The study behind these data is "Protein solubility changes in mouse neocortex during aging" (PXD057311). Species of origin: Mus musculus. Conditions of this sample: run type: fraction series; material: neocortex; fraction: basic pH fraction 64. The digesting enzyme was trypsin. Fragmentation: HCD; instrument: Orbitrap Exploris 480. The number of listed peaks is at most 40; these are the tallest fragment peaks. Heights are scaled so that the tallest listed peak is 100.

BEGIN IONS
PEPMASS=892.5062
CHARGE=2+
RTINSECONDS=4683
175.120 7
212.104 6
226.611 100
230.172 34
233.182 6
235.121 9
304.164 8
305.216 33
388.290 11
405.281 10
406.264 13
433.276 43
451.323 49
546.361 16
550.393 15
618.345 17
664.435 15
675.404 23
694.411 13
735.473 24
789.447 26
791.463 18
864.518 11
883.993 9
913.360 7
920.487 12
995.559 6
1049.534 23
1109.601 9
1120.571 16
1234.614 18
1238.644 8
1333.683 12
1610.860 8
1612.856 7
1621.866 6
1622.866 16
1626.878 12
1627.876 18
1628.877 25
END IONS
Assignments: 305.22 (whole tag); 405.28 (a1); 433.28 (b1); 451.32 (y1); 546.36 (b2); 550.39 (y2); 664.44 (y3); 675.40 (b3); 735.47 (y4); 789.45 (b4); 864.52 (y5); 883.99 (p-NH3++); 920.49 (b5); 995.56 (y6); 1049.53 (b6); 1109.60 (y7); 1120.57 (b7); 1234.61 (b8); 1238.64 (y8); 1333.68 (b9)
Best candidate: (tmtpro)-QLENMEANVK(tmtpro)
Confidence: almost certain
Calculated monoisotopic mass: 1782.9795 Da | Precursor error: +10.3 ppm | Bond coverage: 9 of 9 | Organism: Mus musculus